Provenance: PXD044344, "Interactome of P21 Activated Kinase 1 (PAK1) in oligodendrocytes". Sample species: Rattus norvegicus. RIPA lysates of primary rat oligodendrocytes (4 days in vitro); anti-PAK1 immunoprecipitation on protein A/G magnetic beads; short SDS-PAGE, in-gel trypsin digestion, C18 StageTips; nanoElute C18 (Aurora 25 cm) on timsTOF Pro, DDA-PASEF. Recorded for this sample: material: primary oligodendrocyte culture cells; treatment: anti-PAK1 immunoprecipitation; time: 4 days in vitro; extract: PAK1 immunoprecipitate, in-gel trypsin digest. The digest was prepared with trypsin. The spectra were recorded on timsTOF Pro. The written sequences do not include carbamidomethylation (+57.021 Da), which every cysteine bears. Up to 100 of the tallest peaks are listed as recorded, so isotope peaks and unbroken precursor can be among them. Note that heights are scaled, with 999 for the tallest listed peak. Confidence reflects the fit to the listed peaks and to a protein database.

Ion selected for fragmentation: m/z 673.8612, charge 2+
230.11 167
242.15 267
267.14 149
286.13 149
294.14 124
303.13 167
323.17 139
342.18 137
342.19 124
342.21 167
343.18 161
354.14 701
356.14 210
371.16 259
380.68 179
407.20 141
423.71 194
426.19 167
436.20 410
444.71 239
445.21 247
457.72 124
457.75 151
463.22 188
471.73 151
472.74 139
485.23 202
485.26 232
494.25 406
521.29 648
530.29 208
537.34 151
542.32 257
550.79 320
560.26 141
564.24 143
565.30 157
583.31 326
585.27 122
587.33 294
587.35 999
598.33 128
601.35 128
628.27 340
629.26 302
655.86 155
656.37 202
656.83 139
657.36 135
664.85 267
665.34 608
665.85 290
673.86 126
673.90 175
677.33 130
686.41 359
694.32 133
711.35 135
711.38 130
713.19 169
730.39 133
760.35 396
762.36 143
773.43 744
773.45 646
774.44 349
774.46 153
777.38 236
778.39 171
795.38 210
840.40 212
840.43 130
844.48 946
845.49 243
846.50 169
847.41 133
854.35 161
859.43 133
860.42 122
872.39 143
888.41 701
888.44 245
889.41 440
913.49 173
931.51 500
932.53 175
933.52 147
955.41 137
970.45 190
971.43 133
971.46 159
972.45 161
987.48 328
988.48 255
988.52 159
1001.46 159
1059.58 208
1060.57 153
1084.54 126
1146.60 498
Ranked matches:
* SLSQSASVAEVLR [0.99]
PTMs: none | Calculated monoisotopic mass: 1345.7201 Da | Precursor error: -9.1 ppm | Intensity explained: 31% | Cleavages seen: 7 of 12 | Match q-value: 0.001 | Measured neutral mass: 1345.708 Da
Peak assignments: 303.13: int. SQS, 457.75: y9-NH3++, 485.23: b5-H2O, 521.29: y10-H2O++, 530.29: y10++, 565.30: y11-NH3++, 587.35: y5, 664.85: prec-H2O++, 665.34: prec-NH3++, 665.85: prec-NH3++ isotope, 673.86: prec++, 686.41: y6, 773.45: y7, 844.48: y8, 845.49: y8 isotope, 846.50: y8 2nd isotope, 913.49: y9-H2O, 931.51: y9, 1059.58: y10, 1146.60: y11